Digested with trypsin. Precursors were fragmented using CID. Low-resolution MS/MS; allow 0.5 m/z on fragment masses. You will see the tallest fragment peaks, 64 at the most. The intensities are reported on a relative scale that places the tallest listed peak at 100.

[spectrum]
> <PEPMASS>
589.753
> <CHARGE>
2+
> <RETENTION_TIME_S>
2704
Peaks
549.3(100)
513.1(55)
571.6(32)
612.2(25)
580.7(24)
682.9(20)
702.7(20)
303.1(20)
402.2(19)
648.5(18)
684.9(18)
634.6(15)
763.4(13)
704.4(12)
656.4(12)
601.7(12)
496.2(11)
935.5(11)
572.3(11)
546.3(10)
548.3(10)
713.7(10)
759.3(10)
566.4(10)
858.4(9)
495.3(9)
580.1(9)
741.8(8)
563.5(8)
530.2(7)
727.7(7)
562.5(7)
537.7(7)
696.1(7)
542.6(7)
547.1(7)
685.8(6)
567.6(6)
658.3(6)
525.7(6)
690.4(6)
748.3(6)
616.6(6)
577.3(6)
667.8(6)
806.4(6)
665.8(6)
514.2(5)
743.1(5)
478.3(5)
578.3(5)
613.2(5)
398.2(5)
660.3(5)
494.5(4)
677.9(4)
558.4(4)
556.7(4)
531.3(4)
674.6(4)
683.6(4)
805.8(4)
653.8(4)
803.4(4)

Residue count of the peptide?
Residues: 10.

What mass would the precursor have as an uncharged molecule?
Mass (neutral) 1177.491 Da, computed as (m/z − 1.00728) × 2.

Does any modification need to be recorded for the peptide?
No modifications to list.

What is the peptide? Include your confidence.
ENGDDVFVHF
Confidence: firm, 99%

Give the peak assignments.
y2 (303.1); y3 (402.2); y4 (549.3); y5 (648.5); y6 (763.4); y8 (935.5); b4-H2O (398.2); b5-H2O (513.1); b6-H2O (612.2); b7-H2O (759.3); b8-H2O (858.4); precursor-H2O++ (580.7)

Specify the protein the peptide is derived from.
Cold shock protein CspC (cspC, P39158), residues 21 to 30.

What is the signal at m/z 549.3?
For m/z 549.3, the assignment is y4: the last 4 residues (FVHF), charge 1+.